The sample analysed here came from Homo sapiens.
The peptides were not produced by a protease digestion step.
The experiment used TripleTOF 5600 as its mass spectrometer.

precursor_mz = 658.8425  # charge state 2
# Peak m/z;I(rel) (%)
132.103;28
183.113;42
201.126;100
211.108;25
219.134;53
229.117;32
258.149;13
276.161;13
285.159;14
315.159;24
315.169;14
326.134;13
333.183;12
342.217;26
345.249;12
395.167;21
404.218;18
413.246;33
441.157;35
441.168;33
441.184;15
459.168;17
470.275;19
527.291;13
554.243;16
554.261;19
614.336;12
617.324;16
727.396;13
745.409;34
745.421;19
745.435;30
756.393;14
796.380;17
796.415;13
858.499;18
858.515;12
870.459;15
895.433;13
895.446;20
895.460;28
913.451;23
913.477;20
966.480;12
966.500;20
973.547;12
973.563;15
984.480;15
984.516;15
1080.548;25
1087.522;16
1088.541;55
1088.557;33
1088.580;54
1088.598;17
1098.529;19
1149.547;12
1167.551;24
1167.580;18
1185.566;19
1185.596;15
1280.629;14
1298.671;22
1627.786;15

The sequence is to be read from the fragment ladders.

Since the precursor at m/z 658.8425 has charge 2+, its neutral mass is 1315.670 Da.

y series | from C-terminus | start H2O + H+ (19.018):
y1 132.103: +113.085 = L/I
y2 219.134: +87.031 = S
y? 333.183: +114.049 = tentatively N, or G + G
y? 404.218: +71.035 = A
y? 617.324: +213.106 = a gap that could be G + R, or N + V
y? 745.421: +128.097 = K
y? 858.499: +113.078 = L/I
y? 1088.557: +230.058 = tentatively D + D
Step from the final y ion to the whole peptide (MH+): 228.12 = a gap that could be D + L/I, or E + V

The b ladder begins at 1.007 (a proton) and is read from the N-terminus:
b2 229.117: +228.110 = a gap that could be D + L/I, or E + V, or M + P
b4 459.168: +230.051 = tentatively D + D
b? 913.451: +454.283 = an open gap
b? 1098.529: +185.078 = a gap that could be A + N, or G + Q
b? 1185.566: +87.037 = S
Between the last b ion and the whole peptide (MH+ - H2O): 113.10 = L/I

These singly charged ions give only part of the sequence: {228.110}{230.051}LK{213.106}A{114.049}SL. Leu and Ile weigh the same, so both are written L.

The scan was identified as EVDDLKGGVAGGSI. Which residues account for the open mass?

228.110 = EV (calculated 228.111)
230.051 = DD (calculated 230.054)
213.106 = GGV (calculated 213.111)
114.049 = GG (calculated 114.043)
Whole peptide: calculated 1315.662 Da, measured 1315.670.

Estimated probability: 0.90
Assigned peaks: 132.103 y1, 201.126 a2, 211.108 b2-18, 219.134 y2, 229.117 b2, 258.149 y3-18, 315.169 y4-18, 326.134 b3-18, 333.183 y4, 404.218 y5, 441.157 b4-18, 459.168 b4, 554.243 b5-18, 617.324 y8, 727.396 y9-18, 745.421 y9, 796.380 b8-18, 858.499 y10, 895.446 b9-18, 913.451 b9, 966.480 b10-18, 973.547 y11, 984.516 b10, 1080.548 b12-18, 1088.557 y12, 1098.529 b12, 1167.551 b13-18, 1185.566 b13